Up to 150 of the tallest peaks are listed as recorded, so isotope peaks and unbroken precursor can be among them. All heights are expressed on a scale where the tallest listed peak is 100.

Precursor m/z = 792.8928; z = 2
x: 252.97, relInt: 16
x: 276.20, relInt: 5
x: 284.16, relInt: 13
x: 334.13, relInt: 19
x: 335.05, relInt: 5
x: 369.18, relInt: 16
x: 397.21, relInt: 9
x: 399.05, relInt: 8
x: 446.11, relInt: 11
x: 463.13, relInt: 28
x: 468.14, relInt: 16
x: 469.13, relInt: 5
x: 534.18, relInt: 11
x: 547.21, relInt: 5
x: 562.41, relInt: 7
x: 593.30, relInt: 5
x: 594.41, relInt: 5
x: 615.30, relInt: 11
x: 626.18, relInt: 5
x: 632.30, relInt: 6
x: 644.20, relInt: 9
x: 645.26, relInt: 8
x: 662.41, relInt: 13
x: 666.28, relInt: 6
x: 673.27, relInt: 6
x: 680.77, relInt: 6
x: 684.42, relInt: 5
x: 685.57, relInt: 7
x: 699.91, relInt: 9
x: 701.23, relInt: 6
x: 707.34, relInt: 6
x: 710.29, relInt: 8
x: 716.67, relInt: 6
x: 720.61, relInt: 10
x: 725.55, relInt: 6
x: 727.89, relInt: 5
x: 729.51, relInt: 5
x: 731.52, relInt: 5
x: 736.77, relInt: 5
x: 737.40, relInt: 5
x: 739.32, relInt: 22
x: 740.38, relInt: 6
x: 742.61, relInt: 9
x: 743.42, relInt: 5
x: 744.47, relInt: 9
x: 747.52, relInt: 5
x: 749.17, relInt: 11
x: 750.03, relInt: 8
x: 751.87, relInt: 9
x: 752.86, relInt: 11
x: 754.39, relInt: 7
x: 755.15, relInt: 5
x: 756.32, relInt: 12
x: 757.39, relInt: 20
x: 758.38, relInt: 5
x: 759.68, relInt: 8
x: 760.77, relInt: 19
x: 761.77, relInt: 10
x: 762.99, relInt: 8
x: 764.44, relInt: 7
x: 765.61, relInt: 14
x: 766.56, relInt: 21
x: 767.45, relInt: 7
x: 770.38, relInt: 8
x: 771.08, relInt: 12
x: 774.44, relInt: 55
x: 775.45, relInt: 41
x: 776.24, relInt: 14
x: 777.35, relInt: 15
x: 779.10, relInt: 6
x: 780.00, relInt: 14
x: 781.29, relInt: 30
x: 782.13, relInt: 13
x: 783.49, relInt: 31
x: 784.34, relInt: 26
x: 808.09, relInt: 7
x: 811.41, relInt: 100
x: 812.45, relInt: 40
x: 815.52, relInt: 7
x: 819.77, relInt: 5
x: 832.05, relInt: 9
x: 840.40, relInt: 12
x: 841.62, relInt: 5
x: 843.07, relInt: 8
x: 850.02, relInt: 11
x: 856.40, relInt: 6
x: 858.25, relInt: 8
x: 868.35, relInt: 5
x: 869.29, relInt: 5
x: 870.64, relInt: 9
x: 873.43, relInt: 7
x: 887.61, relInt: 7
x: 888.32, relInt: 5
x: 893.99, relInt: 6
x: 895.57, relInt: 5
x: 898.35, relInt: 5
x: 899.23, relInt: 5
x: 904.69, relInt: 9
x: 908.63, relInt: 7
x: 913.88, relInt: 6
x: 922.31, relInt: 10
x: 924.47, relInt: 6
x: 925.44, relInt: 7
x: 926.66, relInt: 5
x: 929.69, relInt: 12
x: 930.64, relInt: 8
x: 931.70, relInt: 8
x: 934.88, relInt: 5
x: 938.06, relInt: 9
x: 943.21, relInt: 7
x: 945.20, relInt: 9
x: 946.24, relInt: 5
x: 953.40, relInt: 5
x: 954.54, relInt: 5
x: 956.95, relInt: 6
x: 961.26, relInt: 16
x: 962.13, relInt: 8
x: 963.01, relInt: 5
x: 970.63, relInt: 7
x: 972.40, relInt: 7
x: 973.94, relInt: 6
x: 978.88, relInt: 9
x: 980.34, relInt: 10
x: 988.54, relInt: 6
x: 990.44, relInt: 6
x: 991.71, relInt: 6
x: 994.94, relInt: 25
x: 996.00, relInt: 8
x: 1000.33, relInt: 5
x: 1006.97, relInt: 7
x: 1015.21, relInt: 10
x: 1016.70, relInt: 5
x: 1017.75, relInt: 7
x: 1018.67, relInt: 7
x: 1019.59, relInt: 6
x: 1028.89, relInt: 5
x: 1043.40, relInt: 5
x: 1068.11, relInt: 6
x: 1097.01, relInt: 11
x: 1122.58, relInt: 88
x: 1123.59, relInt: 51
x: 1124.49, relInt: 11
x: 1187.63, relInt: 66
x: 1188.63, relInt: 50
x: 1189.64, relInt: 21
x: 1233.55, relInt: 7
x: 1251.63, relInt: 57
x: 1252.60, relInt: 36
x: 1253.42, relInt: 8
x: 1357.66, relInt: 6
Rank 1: WM[Oxidation]EPTIPVFSFSK
Confidence in the match: secure, 99%
Molecular formula: C76H109N15O20S | Theoretical neutral mass: 1583.7694 Da | Error: +1.0 ppm | Protein: Protein O-glucosyltransferase 1 (Poglut1, Q8BYB9) | Protein positions: 140-152 | Protein's organism: Mus musculus | Measured neutral mass: 1583.771 Da | Residues whose order the peaks leave open: P4-T5, P7-V8, S10-K13
Matched peaks:
  468.14 y(4)
  615.30 y(5)
  811.41 y(7)
  924.47 y(8)
  1122.58 y(10)
  1251.63 y(11)
  699.91 y(12)^2
  334.13 b(2)
  463.13 b(3)
  774.44 b(6)
  756.32 b(6)-H2O
  783.49 prec-H2O^2
  469.13 y(4) iso1
  812.45 y(7) iso1
  1123.59 y(10) iso1
  1252.60 y(11) iso1

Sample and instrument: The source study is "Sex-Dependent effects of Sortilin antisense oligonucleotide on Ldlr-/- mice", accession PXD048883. organism=Mus musculus. The sample: material: aortic arch; genotype: Ldlr knockout; medium: high-fat diet; time: 15 weeks of treatment; treatment: control antisense oligonucleotide (ASO-CT). Peptides were generated by digestion with trypsin. Measured on Orbitrap Fusion Lumos (CID). MS2 resolution: low (0.5 m/z tolerance).